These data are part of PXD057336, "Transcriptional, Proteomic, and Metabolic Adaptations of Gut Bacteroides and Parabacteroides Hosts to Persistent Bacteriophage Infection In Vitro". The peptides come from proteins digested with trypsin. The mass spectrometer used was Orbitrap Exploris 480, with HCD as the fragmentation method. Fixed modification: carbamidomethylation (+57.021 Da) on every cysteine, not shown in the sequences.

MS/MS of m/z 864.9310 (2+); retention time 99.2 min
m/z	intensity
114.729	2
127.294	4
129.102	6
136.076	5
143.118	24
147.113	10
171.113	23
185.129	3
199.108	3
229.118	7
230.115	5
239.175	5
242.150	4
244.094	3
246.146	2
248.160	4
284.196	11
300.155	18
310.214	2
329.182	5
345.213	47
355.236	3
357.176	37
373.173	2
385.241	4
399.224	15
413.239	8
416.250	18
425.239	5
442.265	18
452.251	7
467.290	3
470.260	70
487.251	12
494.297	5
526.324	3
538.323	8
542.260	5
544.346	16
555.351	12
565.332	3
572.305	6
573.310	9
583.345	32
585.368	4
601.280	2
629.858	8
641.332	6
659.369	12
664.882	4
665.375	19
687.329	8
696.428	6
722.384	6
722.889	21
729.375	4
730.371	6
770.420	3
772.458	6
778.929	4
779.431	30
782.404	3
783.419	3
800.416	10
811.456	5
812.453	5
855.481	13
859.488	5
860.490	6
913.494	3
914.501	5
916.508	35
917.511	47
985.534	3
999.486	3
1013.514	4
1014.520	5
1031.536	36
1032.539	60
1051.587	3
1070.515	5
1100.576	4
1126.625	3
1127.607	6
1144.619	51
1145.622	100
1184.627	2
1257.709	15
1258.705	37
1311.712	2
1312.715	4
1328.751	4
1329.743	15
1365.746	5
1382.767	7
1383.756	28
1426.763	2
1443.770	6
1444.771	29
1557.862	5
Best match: (pyro)-QIAYTVAYYSVPENK [0.90]
Mods: cyclisation to pyroglutamate on the N-terminus
Bond coverage: 4 of 14
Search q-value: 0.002
Assignments: y(1) at 147.113 | y(4) at 487.251 | y(8) at 999.486 | y(9) at 1070.515 | b(7) at 730.371 | y(1)-H2O at 129.102 | y(3)-NH3 at 373.173 | b(5)-H2O at 542.260 | b(6)-H2O at 641.332 | immonium Y at 136.076
Looks chimeric with: GIIDAILDGSIDKAPTK, charge 2, m/z 863.98; its peaks: b(2) at 171.113 | y(2) at 248.160 | b(3) at 284.196 | y(3) at 345.213 | b(4) at 399.224 | y(4) at 416.250 | b(5) at 470.260 | y(5) at 544.346 | b(6) at 583.345 | y(6) at 659.369 | b(7) at 696.428 | y(7) at 772.458 | b(8) at 811.456 | y(8) at 859.488 | y(9) at 916.508 | y(10) at 1031.536 | y(11) at 1144.619 | y(12) at 1257.709 | b(13) at 1311.712 | y(14) at 1443.770